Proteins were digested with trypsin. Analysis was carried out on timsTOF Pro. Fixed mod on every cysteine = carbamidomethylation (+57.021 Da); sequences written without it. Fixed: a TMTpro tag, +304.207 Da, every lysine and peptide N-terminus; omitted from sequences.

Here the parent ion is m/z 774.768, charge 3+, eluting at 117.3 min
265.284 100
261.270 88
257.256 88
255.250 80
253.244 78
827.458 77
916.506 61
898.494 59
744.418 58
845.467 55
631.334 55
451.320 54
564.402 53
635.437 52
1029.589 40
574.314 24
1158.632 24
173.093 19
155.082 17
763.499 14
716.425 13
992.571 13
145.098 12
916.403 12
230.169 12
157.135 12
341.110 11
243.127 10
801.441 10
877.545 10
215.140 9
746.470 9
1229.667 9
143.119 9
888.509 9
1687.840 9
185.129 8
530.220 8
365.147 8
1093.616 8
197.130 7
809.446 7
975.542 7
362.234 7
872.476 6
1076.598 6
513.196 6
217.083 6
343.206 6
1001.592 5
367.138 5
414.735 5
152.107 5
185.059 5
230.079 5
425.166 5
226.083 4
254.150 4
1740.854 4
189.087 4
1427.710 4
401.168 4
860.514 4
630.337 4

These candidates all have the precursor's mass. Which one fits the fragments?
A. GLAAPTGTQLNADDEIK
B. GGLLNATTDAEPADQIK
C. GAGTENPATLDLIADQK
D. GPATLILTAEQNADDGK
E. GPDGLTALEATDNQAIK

E, peptide GPDGLTALEATDNQAIK. Matches (b and y ions) = 3 for A, 3 for B, 2 for C, 3 for D and 17 for E.

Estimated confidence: firm, 99%
Peak assignments: 145.10 is internal TA-CO, 155.08 is internal TA-H2O, 157.14 is internal AL-CO, 173.09 is internal TA, 185.13 is internal AL, 189.09 is internal TD-CO, 197.13 is internal LT-H2O, 215.14 is internal LT, 217.08 is internal TD, 230.08 is internal DN, 362.23 is b1, 451.32 is y1, 564.40 is y2, 574.31 is b3, 631.33 is b4, 635.44 is y3, 716.43 is a5, 744.42 is b5, 746.47 is y4-NH3, 763.50 is y4, 827.46 is b6-H2O, 845.47 is b6, 860.51 is y5-NH3, 877.55 is y5, 888.51 is a7, 898.49 is b7-H2O, 916.51 is b7, 975.54 is y6-NH3, 992.57 is y6, 1001.59 is a8, 1029.59 is b8, 1076.60 is y7-NH3, 1093.62 is y7, 1158.63 is b9, 1229.67 is b10, 1687.84 is b14, 1740.85 is b15-H2O